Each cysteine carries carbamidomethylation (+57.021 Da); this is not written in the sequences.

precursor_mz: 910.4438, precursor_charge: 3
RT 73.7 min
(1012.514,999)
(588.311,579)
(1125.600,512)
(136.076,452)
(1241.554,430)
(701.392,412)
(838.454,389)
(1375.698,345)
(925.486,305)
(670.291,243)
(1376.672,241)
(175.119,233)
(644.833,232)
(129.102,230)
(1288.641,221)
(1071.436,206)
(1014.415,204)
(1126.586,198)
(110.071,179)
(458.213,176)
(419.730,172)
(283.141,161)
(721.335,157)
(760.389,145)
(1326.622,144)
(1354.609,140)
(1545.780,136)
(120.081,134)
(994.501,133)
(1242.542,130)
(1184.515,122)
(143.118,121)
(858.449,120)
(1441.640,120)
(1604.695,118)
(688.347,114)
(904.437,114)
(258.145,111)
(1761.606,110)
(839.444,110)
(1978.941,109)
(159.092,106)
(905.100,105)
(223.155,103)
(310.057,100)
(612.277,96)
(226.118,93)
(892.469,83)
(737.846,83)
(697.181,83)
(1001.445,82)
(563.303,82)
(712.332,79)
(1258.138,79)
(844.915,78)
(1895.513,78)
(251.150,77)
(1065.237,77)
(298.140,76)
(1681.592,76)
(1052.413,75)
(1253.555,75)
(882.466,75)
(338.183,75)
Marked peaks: {"y9": 1012.51, "y5": 588.31, "y10": 1125.60, "immonium Y": 136.08, "b11": 1241.55, "y6": 701.39, "y7": 838.45, "y12": 1375.70, "y8": 925.49, "b5": 670.29, "y1": 175.12, "y11++": 644.83, "y11": 1288.64, "b9": 1071.44, "b8": 1014.42, "immonium H": 110.07, "b3": 458.21, "y7++": 419.73, "b13++": 721.34, "y14": 1545.78, "y9-H2O": 994.50, "b10": 1184.52, "y16++": 858.45, "y12++": 688.35, "prec-H2O+++": 904.44, "GLS internal": 258.15, "immonium W": 159.09, "HI-CO internal": 223.16, "b11-H2O++": 612.28, "y10++": 563.30, "b13-H2O++": 712.33, "HI internal": 251.15, "SHI internal": 338.18}
Peptide: WRDPDQTDGLGLSYLSSHIANVER (confidence 99%)
Molecular formula: C118H181N35O40 | Calculated mass: 2728.3205 Da | Share of listed intensity explained: 69% | Bond coverage: 15 of 23 | From protein: Gelsolin (GSN, P06396) | Location: 396-419 | Species: Homo sapiens | Precursor neutral mass: 2728.310 Da | Order not shown by the fragments: W1-D3, P4-D5, Q6-D8, A20-E23

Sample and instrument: This one is from Homo sapiens. Sample details: clinical group: histologically normal; time: adult; material: spinal cord; extract: SDS-PAGE gel protein fractionation; method: gel fractionation, LTQ Orbitrap Elite; fraction: 09. The peptide ions were fragmented by HCD.